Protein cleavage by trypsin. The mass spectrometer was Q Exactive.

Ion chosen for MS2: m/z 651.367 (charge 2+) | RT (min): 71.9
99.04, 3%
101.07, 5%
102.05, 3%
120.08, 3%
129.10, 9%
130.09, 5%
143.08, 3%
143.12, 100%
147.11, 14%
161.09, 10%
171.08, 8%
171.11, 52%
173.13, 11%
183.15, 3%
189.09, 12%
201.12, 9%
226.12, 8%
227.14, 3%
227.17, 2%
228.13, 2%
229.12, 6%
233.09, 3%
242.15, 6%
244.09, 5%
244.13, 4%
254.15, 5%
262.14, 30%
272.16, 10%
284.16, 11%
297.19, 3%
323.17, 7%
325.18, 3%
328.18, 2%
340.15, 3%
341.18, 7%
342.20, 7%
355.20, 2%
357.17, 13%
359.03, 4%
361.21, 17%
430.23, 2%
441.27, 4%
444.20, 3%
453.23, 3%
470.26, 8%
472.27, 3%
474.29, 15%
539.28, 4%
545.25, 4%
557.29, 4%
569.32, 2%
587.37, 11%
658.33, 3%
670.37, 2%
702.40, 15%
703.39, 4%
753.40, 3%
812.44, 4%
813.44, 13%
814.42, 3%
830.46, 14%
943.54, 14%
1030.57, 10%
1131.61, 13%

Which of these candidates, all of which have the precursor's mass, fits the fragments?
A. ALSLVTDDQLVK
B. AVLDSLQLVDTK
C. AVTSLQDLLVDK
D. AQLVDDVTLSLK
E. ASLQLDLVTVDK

AVTSLQDLLVDK, option C. The b and y ions that match come to 3 for A, 4 for B, 13 for C, 1 for D and 5 for E.

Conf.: firm, 99%
Interpreted peaks: y1 = 147.11 | y2 = 262.14 | y3 = 361.21 | y4 = 474.29 | y5 = 587.37 | y6 = 702.40 | y7 = 830.46 | y8 = 943.54 | y9 = 1030.57 | y10 = 1131.61 | b2 = 171.11 | b3 = 272.16 | b5 = 472.27 | y1-H2O = 129.10 | y1-NH3 = 130.09 | y2-H2O = 244.13 | y7-NH3 = 813.44 | b3-H2O = 254.15 | b4-H2O = 341.18 | a2 = 143.12 | internal TS-CO = 161.09 | internal TS-H2O = 171.08 | internal VT-CO = 173.13 | internal TS = 189.09 | internal VT = 201.12 | internal LL = 227.17 | internal DL = 229.12 | internal LQ = 242.15 | internal QD = 244.09 | internal LVD = 328.18 | internal DLL = 342.20 | internal LQD = 357.17 | internal TSLQ = 430.23 | internal DLLV = 441.27 | internal SLQD = 444.20 | internal LQDL = 470.26 | Imm-Q = 101.07